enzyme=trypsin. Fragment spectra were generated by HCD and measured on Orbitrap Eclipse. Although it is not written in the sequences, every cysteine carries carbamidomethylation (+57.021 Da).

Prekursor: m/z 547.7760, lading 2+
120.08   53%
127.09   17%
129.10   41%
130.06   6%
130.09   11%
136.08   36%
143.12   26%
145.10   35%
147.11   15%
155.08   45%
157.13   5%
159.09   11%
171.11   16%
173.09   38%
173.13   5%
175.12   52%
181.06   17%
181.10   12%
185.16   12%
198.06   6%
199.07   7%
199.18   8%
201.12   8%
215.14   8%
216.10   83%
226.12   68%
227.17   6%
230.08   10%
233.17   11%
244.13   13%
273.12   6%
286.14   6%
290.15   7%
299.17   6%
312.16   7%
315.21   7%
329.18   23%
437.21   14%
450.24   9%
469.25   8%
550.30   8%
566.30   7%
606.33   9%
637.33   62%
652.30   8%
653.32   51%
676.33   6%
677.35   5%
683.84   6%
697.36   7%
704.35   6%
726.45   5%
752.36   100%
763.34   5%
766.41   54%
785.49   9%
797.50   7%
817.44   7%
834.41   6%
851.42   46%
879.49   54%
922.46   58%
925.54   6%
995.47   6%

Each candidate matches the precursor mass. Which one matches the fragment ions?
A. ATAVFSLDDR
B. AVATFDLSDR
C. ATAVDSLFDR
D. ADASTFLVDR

The answer is C. Series b and y, matched ions: 7 for A, 4 for B, 10 for C and 2 for D.

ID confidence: 99%
Peak annotations: 120.08: F immonium; 143.12: int(AV-CO); 145.10: a2; 155.08: b2-H2O; 171.11: int(AV); 173.09: b2; 173.13: int(SL-CO); 175.12: y1; 201.12: int(SL); 226.12: b3-H2O; 244.13: b3; 273.12: y2-NH3; 286.14: int(AVD); 290.15: y2; 437.21: y3; 550.30: y4; 637.33: y5; 752.36: y6; 834.41: y7-NH3; 851.42: y7; 922.46: y8
Probable co-eluting peptide: SQLLSYIDR/2 at m/z 547.79, with 216.10: b2; 329.18: b3; 566.30: y4; 653.32: y5; 766.41: y6; 879.49: y7